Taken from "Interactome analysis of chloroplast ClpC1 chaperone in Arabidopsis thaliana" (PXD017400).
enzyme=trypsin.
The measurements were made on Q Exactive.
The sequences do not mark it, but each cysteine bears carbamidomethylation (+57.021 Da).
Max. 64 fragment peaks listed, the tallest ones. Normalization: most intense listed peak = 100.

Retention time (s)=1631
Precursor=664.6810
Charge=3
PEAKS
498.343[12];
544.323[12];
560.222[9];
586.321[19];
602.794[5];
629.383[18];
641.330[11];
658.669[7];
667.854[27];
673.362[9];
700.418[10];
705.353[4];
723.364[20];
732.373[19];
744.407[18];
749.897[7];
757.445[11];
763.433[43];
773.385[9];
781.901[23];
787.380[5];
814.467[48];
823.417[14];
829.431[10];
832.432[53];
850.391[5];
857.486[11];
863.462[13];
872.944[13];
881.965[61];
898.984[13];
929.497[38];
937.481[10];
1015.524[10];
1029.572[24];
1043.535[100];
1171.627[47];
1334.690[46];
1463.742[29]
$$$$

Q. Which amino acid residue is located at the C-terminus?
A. R, arginine.

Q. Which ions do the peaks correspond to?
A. y4 at 498.34, y5 +M at 629.38, y6 +A at 700.42, y7 +G at 757.45, y8 +G at 814.47, y9 +D at 929.50, y10 +N at 1043.54, y11 +K at 1171.63, y11^2 at 586.32, y12 +Y at 1334.69, y12^2 at 667.85, y13 +E at 1463.74, y13^2 at 732.37, y14^2 +V at 781.90, y15^2 +T at 832.43, y16^2 +V at 881.97, y13-H2O^2 at 723.36, y14-NH3^2 at 773.39, y15-H2O^2 at 823.42, y17-NH3^2 at 937.48, prec-H2O^3 at 658.67

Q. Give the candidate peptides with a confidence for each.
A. TQVTVEYKNDGGAMIPIR (almost certain)

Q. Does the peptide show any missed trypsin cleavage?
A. 1, located after K8.

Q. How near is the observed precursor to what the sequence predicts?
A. By calculation the m/z is 664.6788, which means an error of +3.3 ppm.

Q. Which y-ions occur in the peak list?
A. y4, y5, y6, y7, y8, y9, y10, y11, y12, y13, y14, y15 and y16.